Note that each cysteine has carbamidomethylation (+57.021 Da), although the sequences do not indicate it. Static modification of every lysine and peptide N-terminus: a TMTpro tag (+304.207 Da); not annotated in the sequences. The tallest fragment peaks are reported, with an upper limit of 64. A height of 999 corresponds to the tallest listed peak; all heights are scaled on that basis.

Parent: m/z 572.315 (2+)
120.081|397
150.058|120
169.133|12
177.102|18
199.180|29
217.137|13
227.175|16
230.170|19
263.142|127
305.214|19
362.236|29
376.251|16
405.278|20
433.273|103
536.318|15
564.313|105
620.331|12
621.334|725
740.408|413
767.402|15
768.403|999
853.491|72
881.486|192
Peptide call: GAMGFILM (prob. 65%); else GAMGFLLM (prob. 35%)
Measured neutral mass: 1142.615 Da
Explained peaks (first sequence): 150.058 y1; 263.142 y2; 362.236 b1; 433.273 b2; 564.313 b3; 621.334 b4; 768.403 b5; 881.486 b6; 405.278 a2; 536.318 a3; 740.408 a5; 853.491 a6; 199.180 int. IL-CO; 227.175 int. IL; 120.081 imm. F; 305.214 tag ion

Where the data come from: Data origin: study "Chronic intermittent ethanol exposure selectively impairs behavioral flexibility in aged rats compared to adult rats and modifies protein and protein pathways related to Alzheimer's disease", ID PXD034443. The sample material stems from Rattus norvegicus. Experimental condition: material: hippocampus; time: young adult (8 weeks old at start); tmt mix: ethanol gavage and water gavage rats; fraction: 17. Digestion: trypsin. Instrument: Q Exactive HF.